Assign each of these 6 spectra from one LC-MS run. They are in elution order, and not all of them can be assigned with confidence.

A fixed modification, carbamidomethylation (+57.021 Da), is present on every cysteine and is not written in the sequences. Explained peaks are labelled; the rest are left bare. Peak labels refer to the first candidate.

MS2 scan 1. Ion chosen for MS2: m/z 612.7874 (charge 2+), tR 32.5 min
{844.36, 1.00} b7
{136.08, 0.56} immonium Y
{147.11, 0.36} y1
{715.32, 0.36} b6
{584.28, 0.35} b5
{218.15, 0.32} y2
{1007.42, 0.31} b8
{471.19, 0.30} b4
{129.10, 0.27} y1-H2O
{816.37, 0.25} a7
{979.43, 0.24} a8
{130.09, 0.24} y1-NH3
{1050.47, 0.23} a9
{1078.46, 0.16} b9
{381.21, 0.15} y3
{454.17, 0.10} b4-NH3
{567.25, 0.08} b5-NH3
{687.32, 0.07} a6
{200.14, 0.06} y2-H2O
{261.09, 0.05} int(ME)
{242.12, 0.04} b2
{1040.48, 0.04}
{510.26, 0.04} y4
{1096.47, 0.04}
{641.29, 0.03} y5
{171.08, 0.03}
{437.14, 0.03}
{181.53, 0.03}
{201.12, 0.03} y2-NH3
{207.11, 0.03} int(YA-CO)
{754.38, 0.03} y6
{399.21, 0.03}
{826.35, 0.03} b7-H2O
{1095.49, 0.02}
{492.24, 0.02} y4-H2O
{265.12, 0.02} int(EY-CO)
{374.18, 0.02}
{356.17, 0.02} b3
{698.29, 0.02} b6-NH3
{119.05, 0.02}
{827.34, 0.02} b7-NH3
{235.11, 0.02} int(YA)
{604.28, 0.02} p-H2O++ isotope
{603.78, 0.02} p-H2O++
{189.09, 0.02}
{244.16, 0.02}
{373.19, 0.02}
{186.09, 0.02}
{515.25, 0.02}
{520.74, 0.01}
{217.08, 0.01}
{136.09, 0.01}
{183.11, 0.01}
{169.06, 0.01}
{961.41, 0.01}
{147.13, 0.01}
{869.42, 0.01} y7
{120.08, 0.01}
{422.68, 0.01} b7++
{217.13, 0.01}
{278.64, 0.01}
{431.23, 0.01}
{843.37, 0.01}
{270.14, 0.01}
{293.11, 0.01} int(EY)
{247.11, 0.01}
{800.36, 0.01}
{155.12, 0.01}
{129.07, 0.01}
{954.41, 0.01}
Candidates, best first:
- [+27.9949]-GRNDLMEYAK (prob. 85%)
Precursor mass error: -0.2 ppm | Share of listed intensity explained: 91% | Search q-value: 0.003 | Protein: Argininosuccinate synthase (Ass1, P16460) | Stretches of unproven order: G1-R2

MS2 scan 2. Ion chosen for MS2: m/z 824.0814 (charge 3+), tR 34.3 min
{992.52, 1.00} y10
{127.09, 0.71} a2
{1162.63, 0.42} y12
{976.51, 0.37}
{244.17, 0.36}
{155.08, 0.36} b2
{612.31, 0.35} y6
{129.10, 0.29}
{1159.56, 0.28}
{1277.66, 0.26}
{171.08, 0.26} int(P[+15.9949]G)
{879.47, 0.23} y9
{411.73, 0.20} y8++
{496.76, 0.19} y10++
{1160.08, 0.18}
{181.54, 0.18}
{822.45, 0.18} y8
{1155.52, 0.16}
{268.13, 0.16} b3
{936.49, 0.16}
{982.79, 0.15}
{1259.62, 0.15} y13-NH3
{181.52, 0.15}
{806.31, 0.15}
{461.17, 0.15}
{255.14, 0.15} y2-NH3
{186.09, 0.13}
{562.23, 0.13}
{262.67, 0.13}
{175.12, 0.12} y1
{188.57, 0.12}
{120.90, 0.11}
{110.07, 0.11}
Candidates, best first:
- GPP[+15.9949]GSAGSPGKDGLNGLP[+15.9949]GPIGP[+15.9949]P[+15.9949]GPR (prob. 10%)
- GPP[+15.9949]GSAGSPGKDGLNGLP[+15.9949]GPIGPP[+15.9949]GP[+15.9949]R (prob. 10%)
- GPPGSAGSP[+15.9949]GKDGLNGLP[+15.9949]GPIGP[+15.9949]P[+15.9949]GPR (prob. 5%)
- GPPGSAGSP[+15.9949]GKDGLNGLP[+15.9949]GPIGPP[+15.9949]GP[+15.9949]R (prob. 5%)
The peaks do not settle the modification site.

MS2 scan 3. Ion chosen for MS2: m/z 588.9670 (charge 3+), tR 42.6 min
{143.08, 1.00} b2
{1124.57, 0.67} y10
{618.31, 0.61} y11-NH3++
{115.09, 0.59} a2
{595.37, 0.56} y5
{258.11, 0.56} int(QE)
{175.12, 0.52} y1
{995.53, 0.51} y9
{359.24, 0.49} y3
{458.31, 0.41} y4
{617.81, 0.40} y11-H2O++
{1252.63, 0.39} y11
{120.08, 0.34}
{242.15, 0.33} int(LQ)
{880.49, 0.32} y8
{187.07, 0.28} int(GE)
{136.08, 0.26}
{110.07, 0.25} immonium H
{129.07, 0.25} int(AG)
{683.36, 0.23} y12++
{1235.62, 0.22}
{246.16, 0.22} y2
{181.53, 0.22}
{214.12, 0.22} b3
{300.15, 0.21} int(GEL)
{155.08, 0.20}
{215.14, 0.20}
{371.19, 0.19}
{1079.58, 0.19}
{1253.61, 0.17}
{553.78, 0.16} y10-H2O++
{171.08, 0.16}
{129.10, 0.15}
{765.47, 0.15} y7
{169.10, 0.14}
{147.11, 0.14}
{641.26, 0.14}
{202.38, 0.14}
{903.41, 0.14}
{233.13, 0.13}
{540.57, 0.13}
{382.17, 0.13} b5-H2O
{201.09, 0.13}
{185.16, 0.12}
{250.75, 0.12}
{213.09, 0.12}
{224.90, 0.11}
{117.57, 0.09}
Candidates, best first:
- AAAGELQEDS[+27.9949]GLHVLAR (prob. 90%)
Precursor mass error: -0.6 ppm | Share of listed intensity explained: 71% | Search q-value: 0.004 | Protein: EF hand domain containing 2 (Efhd2, Q8C845) | Stretches of unproven order: G4-E5, G11-L12

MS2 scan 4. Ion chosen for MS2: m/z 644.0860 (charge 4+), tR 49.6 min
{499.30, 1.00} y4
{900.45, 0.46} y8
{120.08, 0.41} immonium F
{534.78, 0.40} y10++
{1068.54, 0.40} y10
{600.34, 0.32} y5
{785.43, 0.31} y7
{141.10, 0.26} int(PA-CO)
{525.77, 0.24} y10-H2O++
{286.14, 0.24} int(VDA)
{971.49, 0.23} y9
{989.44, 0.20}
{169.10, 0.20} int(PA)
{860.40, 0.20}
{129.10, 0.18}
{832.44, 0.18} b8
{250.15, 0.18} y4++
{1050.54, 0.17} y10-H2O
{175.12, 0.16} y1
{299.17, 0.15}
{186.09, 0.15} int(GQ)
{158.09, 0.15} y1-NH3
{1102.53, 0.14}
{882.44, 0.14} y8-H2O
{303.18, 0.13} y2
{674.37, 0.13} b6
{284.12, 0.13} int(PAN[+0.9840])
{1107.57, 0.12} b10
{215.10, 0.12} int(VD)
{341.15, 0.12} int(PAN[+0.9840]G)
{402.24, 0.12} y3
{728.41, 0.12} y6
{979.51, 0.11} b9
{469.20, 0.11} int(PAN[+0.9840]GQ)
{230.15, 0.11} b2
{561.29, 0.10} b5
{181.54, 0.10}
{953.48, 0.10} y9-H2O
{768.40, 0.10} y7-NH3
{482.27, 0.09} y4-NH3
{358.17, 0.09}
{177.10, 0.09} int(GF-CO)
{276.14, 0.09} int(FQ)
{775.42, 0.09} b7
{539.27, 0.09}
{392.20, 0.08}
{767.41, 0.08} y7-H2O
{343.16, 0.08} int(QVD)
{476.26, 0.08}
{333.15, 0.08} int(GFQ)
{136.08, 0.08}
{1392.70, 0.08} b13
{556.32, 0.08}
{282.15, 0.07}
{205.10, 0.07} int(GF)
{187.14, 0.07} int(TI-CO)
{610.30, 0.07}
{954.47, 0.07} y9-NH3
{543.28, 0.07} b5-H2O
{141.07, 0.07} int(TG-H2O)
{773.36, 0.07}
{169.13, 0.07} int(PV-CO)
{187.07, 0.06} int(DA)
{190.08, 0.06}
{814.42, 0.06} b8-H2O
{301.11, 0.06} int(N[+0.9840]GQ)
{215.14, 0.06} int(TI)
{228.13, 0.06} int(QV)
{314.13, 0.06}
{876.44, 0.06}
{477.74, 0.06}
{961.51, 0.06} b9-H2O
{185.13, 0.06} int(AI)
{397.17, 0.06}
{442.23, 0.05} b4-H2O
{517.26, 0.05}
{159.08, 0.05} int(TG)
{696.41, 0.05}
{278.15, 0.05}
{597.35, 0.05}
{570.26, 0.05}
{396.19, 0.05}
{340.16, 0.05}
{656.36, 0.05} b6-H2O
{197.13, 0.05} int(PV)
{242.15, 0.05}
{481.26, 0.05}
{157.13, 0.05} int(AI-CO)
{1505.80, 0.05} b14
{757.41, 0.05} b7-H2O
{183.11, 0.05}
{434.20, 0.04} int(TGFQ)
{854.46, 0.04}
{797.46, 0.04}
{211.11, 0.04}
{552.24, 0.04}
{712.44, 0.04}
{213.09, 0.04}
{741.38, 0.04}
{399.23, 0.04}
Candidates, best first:
- TKTETITGFQVDAIPAN[+0.9840]GQTPVQR (prob. 99%)
Precursor mass error: +0.6 ppm | Share of listed intensity explained: 76% | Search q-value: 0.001 | Protein: Fibronectin (Fn1, P11276) | Stretches of unproven order: T1-K2, T3-T5, V11-A13

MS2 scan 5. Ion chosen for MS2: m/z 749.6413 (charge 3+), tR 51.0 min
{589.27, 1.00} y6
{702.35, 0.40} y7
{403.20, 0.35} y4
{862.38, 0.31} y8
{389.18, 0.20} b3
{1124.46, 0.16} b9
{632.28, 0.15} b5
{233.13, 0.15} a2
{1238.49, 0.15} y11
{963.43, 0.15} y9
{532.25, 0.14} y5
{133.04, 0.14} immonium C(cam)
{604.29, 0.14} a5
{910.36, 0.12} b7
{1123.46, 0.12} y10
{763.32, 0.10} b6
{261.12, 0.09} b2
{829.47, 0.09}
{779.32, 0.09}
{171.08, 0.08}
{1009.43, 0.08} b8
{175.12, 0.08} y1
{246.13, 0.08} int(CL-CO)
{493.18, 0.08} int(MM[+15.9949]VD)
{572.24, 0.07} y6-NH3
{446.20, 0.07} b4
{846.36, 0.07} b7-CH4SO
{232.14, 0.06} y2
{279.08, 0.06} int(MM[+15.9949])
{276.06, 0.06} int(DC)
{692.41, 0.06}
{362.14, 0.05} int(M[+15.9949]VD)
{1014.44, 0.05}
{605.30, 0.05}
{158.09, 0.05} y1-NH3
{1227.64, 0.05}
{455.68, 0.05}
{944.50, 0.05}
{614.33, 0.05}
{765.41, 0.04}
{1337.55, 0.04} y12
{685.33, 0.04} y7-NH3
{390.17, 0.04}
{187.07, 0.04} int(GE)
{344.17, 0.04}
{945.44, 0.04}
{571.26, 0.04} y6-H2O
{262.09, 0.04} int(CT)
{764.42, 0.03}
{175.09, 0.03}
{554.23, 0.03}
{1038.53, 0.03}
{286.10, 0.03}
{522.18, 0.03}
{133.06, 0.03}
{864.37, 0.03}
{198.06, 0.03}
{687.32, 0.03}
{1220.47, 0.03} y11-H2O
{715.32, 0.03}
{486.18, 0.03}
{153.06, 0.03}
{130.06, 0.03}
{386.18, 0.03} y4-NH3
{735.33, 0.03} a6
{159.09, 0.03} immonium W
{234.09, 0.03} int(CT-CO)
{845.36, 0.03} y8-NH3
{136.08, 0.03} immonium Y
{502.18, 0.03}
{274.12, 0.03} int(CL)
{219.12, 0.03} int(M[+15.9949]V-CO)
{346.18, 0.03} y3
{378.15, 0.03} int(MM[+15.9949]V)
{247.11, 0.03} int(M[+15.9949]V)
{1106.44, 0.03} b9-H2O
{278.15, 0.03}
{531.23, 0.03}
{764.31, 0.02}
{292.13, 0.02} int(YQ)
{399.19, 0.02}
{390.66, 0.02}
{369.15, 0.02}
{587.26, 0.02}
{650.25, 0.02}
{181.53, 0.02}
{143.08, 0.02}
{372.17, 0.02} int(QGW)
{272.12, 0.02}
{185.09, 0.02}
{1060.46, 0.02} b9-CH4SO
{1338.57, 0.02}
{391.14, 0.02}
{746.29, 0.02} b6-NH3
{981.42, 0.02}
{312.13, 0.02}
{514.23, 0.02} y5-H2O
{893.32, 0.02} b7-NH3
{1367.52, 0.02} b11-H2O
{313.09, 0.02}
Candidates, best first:
- PYQGWMM[+15.9949]VDCTCLGEGNGR (prob. 50%)
- PYQGWM[+15.9949]MVDCTCLGEGNGR (prob. 50%)
The peaks do not settle the modification site.
Protein: Fibronectin (Fn1, P11276)

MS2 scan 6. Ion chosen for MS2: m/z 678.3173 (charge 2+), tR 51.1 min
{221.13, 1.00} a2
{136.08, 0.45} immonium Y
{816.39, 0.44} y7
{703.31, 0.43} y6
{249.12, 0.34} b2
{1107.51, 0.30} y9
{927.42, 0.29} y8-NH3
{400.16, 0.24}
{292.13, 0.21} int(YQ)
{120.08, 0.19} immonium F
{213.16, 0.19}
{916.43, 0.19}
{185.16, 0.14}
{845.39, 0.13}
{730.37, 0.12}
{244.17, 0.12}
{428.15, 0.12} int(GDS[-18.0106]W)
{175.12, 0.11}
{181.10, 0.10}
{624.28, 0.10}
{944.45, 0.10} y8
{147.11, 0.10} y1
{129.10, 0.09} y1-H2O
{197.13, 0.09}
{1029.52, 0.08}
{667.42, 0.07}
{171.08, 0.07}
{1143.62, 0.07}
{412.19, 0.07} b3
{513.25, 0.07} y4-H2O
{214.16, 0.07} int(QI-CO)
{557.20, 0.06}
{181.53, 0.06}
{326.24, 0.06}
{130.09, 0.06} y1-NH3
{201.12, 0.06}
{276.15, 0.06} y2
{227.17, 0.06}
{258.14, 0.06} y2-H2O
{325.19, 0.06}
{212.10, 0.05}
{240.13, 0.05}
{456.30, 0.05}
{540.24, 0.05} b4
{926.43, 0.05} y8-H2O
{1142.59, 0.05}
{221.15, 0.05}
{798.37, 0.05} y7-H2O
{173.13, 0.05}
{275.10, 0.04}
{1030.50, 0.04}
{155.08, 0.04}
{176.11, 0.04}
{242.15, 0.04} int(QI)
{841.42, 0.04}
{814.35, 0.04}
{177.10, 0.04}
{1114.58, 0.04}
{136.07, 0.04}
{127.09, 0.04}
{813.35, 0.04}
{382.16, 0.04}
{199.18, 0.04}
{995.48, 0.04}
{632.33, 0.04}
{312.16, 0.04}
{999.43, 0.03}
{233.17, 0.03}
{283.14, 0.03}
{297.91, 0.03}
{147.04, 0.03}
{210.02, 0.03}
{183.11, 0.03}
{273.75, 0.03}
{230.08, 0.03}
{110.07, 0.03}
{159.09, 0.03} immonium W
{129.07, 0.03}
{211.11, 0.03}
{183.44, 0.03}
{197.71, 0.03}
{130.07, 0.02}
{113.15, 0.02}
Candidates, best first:
- TFYQIGDS[-18.0106]WEK (prob. 45%)
- TFYQIGD[-18.0106]SWEK (prob. 35%)
- TFYQIGDSWE[-18.0106]K (prob. 10%)
The peaks do not settle the modification site.
Protein: Fibronectin (Fn1, P11276)

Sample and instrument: Sample source (organism): Mus musculus. The study asks how loss of the microfibril protein MFAP-2 affects the extracellular matrix in fibrotic mouse liver. Livers from Mfap2 knockout mice and wild-type littermates, both given carbon tetrachloride (CCl4) for 8 weeks, were decellularized, and the insoluble matrisome of the scaffolds was compared by label-free proteomics. The sample: material: liver extracellular matrix scaffold; genotype: wild type (Mfap2+/+ littermate); treatment: carbon tetrachloride (CCl4) injection; time: 8 weeks of CCl4; extract: decellularized insoluble matrix, in-solution digest. Enzyme used for proteolysis: trypsin. The fragmentation method was HCD, and the measurements were made on LTQ Orbitrap Elite.